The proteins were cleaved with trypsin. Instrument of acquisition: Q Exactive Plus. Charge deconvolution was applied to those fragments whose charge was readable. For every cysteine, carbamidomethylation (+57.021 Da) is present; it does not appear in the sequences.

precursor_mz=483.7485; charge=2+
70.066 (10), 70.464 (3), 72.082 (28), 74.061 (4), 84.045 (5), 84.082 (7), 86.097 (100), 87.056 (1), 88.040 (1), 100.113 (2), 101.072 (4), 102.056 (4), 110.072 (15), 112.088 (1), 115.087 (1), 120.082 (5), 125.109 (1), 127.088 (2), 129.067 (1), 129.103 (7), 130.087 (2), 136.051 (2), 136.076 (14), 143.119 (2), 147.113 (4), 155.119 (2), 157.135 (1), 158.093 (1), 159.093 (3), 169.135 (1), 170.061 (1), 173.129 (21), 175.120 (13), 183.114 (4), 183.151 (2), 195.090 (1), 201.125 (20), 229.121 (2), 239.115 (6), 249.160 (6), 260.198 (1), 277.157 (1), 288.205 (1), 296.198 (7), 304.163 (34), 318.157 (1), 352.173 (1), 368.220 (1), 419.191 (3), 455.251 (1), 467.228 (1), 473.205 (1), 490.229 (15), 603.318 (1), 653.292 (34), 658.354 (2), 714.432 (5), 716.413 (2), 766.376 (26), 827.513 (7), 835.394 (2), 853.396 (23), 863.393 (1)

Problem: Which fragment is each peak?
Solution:
y1 +R 175.120
y2 +E 304.163
y3 +D 419.191
y4 +A 490.229
y5 +Y 653.292
y6 +L 766.376
b2 +LS 201.125
y1-NH3 158.093
y4-NH3 473.205
y7-H2O 835.394
b2-H2O 183.114
b3-H2O 296.198
a2 173.129
LY-CO internal 249.160
LY internal 277.157
immonium E-H2O 84.045
immonium L/I 86.097
immonium D 88.040
immonium E 102.056
immonium R-NH3 112.088
immonium Y 136.076

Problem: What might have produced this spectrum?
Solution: LSLYADER (99%)

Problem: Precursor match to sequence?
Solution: The m/z should be 483.7482 in theory, so the error is +0.7 ppm.

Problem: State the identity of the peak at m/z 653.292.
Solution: The peak at m/z 653.292 is the ion y5, which here means the last 5 residues (YADER), charge 1+.